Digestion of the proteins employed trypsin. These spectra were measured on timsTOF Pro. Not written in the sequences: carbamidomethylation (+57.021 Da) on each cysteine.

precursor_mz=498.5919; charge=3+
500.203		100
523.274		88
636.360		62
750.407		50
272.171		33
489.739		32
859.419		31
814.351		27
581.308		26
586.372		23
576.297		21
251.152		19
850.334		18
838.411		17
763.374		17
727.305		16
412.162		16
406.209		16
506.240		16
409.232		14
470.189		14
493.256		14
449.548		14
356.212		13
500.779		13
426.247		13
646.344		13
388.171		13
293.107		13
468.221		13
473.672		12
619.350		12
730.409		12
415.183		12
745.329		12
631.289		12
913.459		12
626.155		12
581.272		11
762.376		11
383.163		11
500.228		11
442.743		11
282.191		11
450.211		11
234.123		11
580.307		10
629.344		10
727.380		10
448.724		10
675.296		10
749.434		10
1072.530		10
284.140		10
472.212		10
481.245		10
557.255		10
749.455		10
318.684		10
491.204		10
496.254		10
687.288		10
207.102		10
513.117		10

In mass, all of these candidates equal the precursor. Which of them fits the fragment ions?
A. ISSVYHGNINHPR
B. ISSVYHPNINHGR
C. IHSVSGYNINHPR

C, namely IHSVSGYNINHPR.

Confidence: 99%
Matched peaks:
b2	251.15
y2	272.17
y5 2+	318.68
y3	409.23
y7-NH3 2+	448.72
y4-NH3	506.24
y4	523.27
b6	581.31
y5	636.36
y6	750.41
y7	913.46